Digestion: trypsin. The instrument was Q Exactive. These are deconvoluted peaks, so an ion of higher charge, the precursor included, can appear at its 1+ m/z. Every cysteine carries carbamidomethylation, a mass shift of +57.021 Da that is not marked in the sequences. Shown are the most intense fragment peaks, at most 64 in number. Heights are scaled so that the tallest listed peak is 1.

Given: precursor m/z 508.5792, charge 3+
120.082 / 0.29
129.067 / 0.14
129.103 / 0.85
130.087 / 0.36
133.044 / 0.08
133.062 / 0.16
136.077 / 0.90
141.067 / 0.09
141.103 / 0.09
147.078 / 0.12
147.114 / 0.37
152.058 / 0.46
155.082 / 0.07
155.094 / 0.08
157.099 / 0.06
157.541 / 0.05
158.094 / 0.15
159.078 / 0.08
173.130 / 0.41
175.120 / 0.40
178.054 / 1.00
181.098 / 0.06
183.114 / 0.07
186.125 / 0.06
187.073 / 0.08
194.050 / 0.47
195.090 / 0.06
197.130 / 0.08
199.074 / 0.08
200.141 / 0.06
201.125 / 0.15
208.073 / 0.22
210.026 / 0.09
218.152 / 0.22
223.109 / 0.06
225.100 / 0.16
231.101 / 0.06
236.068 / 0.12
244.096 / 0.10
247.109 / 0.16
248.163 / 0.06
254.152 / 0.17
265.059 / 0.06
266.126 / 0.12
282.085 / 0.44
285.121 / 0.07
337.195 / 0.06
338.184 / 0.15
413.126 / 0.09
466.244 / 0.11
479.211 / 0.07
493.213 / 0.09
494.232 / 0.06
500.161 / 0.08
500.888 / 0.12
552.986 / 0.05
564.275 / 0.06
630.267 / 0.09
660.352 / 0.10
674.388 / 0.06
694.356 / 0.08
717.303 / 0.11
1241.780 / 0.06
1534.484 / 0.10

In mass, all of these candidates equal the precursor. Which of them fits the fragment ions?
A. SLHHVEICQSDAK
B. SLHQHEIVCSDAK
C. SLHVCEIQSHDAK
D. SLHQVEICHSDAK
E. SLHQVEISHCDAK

SLHQVEISHCDAK, listed as E. Ion matches (b and y): 4 for A, 5 for B, 4 for C, 7 for D and 10 for E.

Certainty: very high
Identified fragments: 129.103 -> y1-H2O, 173.130 -> a2, 147.114 -> y1, 130.087 -> y1-NH3, 218.152 -> y2, 247.109 -> y4^2, 338.184 -> b3, 201.125 -> b2, 717.303 -> y6, 466.244 -> b4, 413.126 -> int HCD, 493.213 -> y4, 630.267 -> y5, 694.356 -> b6, 500.161 -> int SHCD, 133.044 -> imm C(cam), 183.114 -> b2-H2O, 200.141 -> y2-H2O